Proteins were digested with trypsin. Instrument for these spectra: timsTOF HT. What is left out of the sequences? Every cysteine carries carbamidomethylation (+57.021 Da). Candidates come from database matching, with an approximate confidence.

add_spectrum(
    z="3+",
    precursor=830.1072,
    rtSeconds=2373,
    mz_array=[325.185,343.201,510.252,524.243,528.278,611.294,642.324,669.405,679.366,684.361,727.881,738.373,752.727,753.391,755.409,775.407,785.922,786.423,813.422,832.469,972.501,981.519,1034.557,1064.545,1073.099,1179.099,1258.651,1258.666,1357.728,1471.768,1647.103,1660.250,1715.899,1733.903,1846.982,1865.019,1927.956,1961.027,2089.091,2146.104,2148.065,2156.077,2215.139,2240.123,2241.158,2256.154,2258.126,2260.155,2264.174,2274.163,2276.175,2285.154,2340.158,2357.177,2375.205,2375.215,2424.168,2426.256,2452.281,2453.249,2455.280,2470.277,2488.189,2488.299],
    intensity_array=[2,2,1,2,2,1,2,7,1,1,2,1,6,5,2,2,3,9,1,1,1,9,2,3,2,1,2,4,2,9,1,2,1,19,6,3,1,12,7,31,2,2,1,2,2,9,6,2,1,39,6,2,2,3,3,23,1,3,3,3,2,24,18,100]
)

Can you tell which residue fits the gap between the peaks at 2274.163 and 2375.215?
The two peaks differ by 101.052; this matches threonine (T), residue mass 101.048.

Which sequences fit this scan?
#1 LTQGQNLYVNVHSTTYPQGLVR | high

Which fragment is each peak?
b3-H2O (325.185) | b3 (343.201) | b5 (528.278) | b6 (642.324) | y6 (669.405) | y12^2 (679.366) | b12^2 (684.361) | b13^2 (727.881) | b7-NH3 (738.373) | b7 (755.409) | y14^2 (785.922) | y7 (832.469) | y17-NH3^2 (972.501) | y9 (1034.557) | y19-H2O^2 (1064.545) | y21-H2O^2 (1179.099) | y11 (1258.651) | y12 (1357.728) | y13 (1471.768) | y15-H2O (1715.899) | y15 (1733.903) | y16 (1846.982) | y17 (1961.027) | y18 (2089.091) | y19 (2146.104) | b20 (2215.139) | y20-H2O (2256.154) | y20 (2274.163) | y21 (2375.215) | prec (2488.299)

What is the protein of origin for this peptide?
CHRD domain-containing protein (D1631_07870, A0A3M7TEA7), residues 128 to 149; it is shared, with other genes numbering 1.